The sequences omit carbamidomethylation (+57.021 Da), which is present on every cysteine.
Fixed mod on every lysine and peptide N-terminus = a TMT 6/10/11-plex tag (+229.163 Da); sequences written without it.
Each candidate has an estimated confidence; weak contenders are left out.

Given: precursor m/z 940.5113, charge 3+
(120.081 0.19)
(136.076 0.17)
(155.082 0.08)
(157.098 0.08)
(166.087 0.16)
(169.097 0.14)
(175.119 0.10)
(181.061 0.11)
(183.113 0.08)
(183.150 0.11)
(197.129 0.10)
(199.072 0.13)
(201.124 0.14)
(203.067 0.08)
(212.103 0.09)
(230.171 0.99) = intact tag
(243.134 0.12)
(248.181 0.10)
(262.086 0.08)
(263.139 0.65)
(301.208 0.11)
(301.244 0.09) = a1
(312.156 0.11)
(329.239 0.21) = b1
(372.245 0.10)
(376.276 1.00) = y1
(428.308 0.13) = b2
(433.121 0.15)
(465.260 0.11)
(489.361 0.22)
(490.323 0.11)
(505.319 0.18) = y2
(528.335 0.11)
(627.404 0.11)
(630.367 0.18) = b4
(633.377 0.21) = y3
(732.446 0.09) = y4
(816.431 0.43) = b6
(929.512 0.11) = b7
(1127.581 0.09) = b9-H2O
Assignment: VVSDADLESLLGVVM[Oxidation]DQAVQEK, 0.90
PTMs: oxidation on M15; Monoisotopic mass: 2818.5040 Da; Share of listed intensity explained: 49%; Cleavages seen: 9 of 21; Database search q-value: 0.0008; Protein: 2-isopropylmalate synthase (EHUX00137_LOCUS31974, A0A7S3T5N4); Protein positions: 431-452; Protein's organism: Emiliania huxleyi; Order not fixed by the main ion series: S3-D4, A5-D6, E8-A18

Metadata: The origin of the sample is Emiliania huxleyi. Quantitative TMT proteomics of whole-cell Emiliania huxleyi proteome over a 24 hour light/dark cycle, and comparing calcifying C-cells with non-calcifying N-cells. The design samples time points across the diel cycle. Peptides were produced with trypsin as the protease. The instrument in this experiment was Q Exactive HF; ions were fragmented by HCD.